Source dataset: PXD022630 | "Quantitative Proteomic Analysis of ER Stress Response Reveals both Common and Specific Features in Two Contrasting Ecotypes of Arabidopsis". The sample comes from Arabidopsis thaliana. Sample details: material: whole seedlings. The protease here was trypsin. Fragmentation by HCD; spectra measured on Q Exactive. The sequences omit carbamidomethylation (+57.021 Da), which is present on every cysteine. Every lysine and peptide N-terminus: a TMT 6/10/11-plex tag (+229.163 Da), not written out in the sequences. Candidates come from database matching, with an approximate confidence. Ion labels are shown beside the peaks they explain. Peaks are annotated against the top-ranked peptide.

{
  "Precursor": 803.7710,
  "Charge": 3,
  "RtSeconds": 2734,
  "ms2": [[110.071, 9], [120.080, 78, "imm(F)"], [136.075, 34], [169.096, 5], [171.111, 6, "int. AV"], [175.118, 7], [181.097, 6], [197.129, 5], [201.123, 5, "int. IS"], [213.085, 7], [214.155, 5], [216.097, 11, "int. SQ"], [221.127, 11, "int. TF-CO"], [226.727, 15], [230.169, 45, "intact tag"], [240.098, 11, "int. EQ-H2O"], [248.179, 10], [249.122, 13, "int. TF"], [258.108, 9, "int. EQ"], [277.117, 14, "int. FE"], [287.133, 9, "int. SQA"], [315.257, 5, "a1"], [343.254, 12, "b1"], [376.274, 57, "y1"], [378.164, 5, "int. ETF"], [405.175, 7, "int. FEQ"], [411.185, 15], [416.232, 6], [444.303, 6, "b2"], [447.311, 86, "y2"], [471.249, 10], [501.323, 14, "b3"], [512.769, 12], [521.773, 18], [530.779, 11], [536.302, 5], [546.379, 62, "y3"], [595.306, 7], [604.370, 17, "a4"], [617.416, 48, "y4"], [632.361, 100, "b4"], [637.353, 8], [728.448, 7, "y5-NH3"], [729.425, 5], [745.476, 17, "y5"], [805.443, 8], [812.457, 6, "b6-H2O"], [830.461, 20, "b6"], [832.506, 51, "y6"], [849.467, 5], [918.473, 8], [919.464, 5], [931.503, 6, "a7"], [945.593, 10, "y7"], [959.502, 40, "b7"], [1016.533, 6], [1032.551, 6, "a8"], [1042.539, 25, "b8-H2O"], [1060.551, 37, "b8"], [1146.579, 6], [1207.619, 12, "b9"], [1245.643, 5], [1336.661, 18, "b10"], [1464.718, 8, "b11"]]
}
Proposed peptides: {"LTGMPTETFEQISQAVAK": "secure, 99%"}
Modifications: only the fixed ones | Molecular formula: C101[13C]8H179N23[15N]2O33S | Calculated monoisotopic mass: 2408.3027 Da | Bond coverage: 16 of 17 | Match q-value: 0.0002 | Neutral mass: 2408.291 Da | Order not fixed by the main ion series: P5-T6